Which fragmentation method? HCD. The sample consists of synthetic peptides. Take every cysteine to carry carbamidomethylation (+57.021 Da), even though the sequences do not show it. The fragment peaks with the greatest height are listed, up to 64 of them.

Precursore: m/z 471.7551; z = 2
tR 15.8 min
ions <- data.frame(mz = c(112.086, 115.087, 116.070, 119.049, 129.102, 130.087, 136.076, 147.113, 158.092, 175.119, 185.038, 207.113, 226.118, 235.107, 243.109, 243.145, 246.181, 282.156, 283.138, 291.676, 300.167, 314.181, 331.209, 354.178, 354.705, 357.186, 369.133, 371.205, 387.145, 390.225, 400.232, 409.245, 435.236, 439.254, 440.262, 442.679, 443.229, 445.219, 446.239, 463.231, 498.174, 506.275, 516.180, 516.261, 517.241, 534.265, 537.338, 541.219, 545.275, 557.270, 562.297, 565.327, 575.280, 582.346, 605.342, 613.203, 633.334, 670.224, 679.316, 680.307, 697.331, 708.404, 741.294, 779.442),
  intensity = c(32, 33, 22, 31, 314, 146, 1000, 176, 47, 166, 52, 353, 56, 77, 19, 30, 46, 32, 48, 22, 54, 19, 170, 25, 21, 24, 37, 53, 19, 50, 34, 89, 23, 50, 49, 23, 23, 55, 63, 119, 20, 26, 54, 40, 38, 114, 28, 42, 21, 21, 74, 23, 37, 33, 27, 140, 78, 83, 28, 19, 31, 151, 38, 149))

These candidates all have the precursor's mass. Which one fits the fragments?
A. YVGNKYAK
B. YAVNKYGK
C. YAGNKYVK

C
Matched b and y ions stand at 4 for A, 6 for B and 11 for C.

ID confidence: 0.99
Peak annotations: [(136.076, "Imm-Y"), (207.113, "a2"), (129.102, "y1-H2O"), (147.113, "y1"), (708.404, "y6"), (779.442, "y7"), (130.087, "y1-NH3"), (463.231, "internal-GNKY"), (534.265, "b5"), (409.245, "y3"), (235.107, "b2"), (300.167, "internal-GNK"), (371.205, "internal-AGNK"), (390.225, "y7^2"), (246.181, "y2"), (516.261, "b5-H2O"), (517.241, "b5-NH3"), (697.331, "b6"), (243.145, "internal-NK"), (537.338, "y4"), (679.316, "b6-H2O"), (506.275, "a5"), (354.705, "y6^2"), (243.109, "internal-AGN"), (680.307, "b6-NH3")]